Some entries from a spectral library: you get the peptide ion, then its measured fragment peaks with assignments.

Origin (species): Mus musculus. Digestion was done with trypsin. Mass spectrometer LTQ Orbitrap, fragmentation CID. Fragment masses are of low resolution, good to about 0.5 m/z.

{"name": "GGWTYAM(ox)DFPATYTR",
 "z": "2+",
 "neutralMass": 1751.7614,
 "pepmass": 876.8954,
 "mz_array": [708.51, 1188.61, 1045.49, 859.61, 858.73, 970.64, 867.74, 855.62, 793.16, 849.99, 864.22, 850.96, 1027.53, 1117.58, 854.74, 856.52, 1189.56, 709.51, 844.95, 1046.55, 1314.45, 924.97, 727.44, 686.45, 845.72, 1181.85, 841.06, 1118.50, 540.34, 819.84, 1351.62, 439.32, 1255.74, 726.64, 831.69, 963.14, 809.77, 898.65, 1028.53, 832.55, 760.91, 1477.72, 827.15, 812.37, 618.48, 971.69, 860.78, 862.19, 803.72, 1213.50, 1019.36, 765.57, 846.66, 777.61, 1009.51, 547.38, 829.62, 1142.62, 864.98, 813.58, 1182.72, 843.58, 988.40, 983.65],
 "intensity_array": [100, 42, 42, 38, 38, 38, 35, 34, 33, 30, 29, 28, 28, 26, 24, 24, 22, 22, 20, 20, 20, 19, 19, 19, 18, 17, 17, 17, 17, 16, 16, 15, 15, 14, 14, 14, 14, 13, 12, 12, 12, 12, 12, 12, 12, 11, 11, 10, 10, 10, 10, 10, 10, 10, 10, 10, 9, 9, 9, 9, 9, 9, 9, 9],
 "annotation": ["y6", "y10", "b9", "", "", "y8", "precursor-H2O++", "y7", "", "", "", "", "b9-H2O", "y9", "", "y7 isotope", "y10 isotope", "y6 isotope", "", "b9 isotope", "b12", "", "", "", "", "", "", "y9 isotope", "y4", "", "y11", "y3", "", "", "", "", "", "", "b9-H2O isotope", "", "", "b13", "", "", "b6-H2O", "y8 isotope", "", "", "", "b11", "", "", "", "", "", "b5-H2O", "", "b10", "", "", "", "", "", ""]}
P(correct): 0.90

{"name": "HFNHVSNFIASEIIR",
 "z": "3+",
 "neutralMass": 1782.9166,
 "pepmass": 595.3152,
 "mz_array": [492.42, 688.47, 549.03, 584.42, 586.99, 689.49, 585.47, 617.50, 801.60, 749.49, 493.34, 478.41, 419.01, 667.47, 961.63, 802.60, 455.47, 578.02, 540.53, 636.40, 618.48, 576.57, 535.53, 549.82, 907.61, 491.05, 873.70, 537.47, 582.90, 575.71, 534.73, 390.96, 541.47, 690.52, 479.47, 791.55, 409.89, 684.22, 999.59, 532.29, 661.89, 546.43, 530.39, 862.47, 536.39, 334.33, 962.67, 401.56, 533.11, 718.84, 670.62, 948.72, 632.60, 484.14, 806.68, 707.36, 984.77, 501.96, 518.36, 750.75, 527.12, 692.67, 545.22, 753.24],
 "intensity_array": [100, 79, 71, 59, 52, 39, 37, 30, 29, 28, 28, 25, 25, 24, 23, 23, 22, 21, 20, 18, 16, 16, 16, 15, 14, 14, 13, 13, 13, 12, 12, 11, 11, 11, 11, 11, 11, 11, 10, 10, 10, 10, 10, 9, 9, 9, 9, 9, 9, 9, 9, 8, 8, 8, 8, 8, 7, 7, 7, 7, 7, 7, 7, 7],
 "annotation": ["b8++", "y6", "b9++", "b10++", "", "y6 isotope", "", "y5", "y7", "", "", "", "", "", "", "", "", "", "", "", "", "", "", "", "", "", "", "", "", "y10++ or b10-H2O++", "", "", "", "", "", "", "", "", "", "", "", "", "y4", "", "", "", "", "y7++ or y3", "", "", "", "y8", "", "", "", "", "", "", "b4-H2O", "y13++", "", "b12++", "", ""]}
P(correct): 0.99